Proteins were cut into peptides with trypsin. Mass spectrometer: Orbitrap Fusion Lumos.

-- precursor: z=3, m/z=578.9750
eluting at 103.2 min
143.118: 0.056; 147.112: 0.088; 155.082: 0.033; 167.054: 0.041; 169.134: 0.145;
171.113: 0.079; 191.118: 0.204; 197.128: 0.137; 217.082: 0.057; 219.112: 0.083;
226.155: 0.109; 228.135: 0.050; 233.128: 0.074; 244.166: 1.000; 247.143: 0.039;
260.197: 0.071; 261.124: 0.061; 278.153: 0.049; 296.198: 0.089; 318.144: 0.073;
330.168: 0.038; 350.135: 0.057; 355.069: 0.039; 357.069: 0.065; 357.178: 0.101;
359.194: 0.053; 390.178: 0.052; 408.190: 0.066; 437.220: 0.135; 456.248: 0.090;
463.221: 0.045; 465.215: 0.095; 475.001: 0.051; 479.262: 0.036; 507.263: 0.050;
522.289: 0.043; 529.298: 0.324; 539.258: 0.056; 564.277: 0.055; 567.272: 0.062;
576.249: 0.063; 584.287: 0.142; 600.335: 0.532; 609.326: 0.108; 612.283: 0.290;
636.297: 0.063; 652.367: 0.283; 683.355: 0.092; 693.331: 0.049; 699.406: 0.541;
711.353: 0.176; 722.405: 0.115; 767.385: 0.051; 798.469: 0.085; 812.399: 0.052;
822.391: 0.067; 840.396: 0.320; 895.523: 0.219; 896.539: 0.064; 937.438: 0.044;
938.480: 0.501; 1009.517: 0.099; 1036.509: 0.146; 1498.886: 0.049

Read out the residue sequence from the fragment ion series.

The precursor, m/z 578.9750 with charge state 3+, has neutral mass 1733.903 Da.

Reading from the C-terminal end, the y series starts at water plus a proton (19.018):
y1 147.112: +128.094 = K
y2 244.166: +97.054 = P
y3 359.194: +115.028 = D
y5 529.298: +170.104 = tentatively A + V, or G + L/I, order unknown
y6 600.335: +71.037 = A
y7 699.406: +99.071 = V
y8 798.469: +99.063 = V
y9 895.523: +97.054 = P
How far from the last y ion to MH+? 839.39 = a stretch that the mass alone does not identify

From the N-terminus, the b series, with one proton (1.007) as its origin:
b 465.215: +464.208 = a stretch that the mass alone does not identify
b 612.283: +147.068 = F
b 711.353: +99.070 = V
b 840.396: +129.043 = E
b 937.438: +97.042 = P
b 1036.509: +99.071 = V

So far the sequence reads (464.208 Da)FVEPVVA(170.104 Da)DPK, with masses in place of the unread parts.

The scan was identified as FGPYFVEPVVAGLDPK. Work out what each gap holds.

464.208: FGPY, 464.206 by calculation
170.104: GL, 170.106 by calculation
Whole peptide: calculated 1733.903 Da, measured 1733.903.

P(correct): 99%
Fragment ions: VA-CO internal = 143.118, y1 = 147.112, GP internal = 155.082, PV-CO internal = 169.134, VA internal = 171.113, PV internal = 197.128, y2-H2O = 226.155, VAG internal = 228.135, PY-CO internal = 233.128, y2 = 244.166, FV internal = 247.143, PY internal = 261.124, PVV internal = 296.198, GPY internal = 318.144, AGLD internal = 357.178, y3 = 359.194, PYF internal = 408.190, a4 = 437.220, b4 = 465.215, PYFV internal = 507.263, y5 = 529.298, a5 = 584.287, y6 = 600.335, b5 = 612.283, a6 = 683.355, b6-H2O = 693.331, y7 = 699.406, b6 = 711.353, y8 = 798.469, a7 = 812.399, b7-H2O = 822.391, b7 = 840.396, y9 = 895.523, b8 = 937.438, b9 = 1036.509
Apparently also in the isolation window: FASEISFDLK, charge 2, m/z 578.80; its peaks: b2 = 219.112, y2 = 260.197, y4 = 522.289, y5 = 609.326, y6 = 722.405, y8 = 938.480, y9 = 1009.517